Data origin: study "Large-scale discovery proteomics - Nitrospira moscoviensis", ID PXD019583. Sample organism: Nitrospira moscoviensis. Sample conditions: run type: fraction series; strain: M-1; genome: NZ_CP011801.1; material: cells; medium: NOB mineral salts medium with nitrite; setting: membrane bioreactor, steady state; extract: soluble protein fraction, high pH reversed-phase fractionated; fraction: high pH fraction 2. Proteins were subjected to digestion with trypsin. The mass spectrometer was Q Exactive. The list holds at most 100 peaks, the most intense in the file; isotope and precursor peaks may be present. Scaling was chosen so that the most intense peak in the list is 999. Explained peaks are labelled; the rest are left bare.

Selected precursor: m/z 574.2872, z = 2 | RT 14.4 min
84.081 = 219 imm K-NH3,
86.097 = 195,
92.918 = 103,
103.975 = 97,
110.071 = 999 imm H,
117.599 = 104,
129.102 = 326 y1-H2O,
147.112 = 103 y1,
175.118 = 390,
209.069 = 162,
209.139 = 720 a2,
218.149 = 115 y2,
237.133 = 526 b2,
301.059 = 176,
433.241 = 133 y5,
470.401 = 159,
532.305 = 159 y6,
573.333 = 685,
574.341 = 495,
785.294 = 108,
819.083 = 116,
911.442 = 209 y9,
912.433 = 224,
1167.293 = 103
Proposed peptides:
1) HVTYDVGGTAK (prob. 99%)
PTMs: none; Error: -6.2 ppm; Explained intensity: 53%; Species: Nitrospira moscoviensis; Measured neutral mass: 1146.560 Da